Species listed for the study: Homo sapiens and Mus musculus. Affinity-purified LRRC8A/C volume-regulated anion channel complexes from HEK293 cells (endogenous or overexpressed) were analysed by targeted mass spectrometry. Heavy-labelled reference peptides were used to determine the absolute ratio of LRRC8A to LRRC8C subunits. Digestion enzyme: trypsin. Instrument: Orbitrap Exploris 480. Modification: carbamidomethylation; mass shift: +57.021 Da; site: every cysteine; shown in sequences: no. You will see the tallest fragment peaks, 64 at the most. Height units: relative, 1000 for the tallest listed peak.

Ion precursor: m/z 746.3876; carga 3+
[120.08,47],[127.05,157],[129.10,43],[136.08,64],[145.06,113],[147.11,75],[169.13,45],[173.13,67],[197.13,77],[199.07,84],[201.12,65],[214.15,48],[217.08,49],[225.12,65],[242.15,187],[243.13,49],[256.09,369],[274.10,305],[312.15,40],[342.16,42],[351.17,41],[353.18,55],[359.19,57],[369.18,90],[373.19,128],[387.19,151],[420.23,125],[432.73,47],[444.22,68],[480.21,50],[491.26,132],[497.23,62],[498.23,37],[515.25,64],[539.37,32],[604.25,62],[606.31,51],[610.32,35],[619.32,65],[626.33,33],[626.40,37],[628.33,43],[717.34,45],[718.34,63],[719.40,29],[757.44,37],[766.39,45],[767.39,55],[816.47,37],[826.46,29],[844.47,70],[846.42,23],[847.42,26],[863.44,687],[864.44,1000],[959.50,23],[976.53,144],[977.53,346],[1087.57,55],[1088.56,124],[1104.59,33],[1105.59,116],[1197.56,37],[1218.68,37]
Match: RVVALSMSPVDDTFISGSLDK
ID confidence: probable, 90%
PTMs: none
Explained intensity: 8%
Bonds covered: 7 of 20
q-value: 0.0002
From protein: WD repeat-containing protein 82 (WDR82, Q6UXN9)
Location: 109-129
Measured neutral mass: 2236.141 Da
Ions assigned: 147.11 y1, 844.47 b8, 606.31 y6, 120.08 b2-17^2+, 129.10 y1-18, 1197.56 y11, 626.40 b6, 757.44 b7, 816.47 a8, 539.37 b5, 826.46 b8-18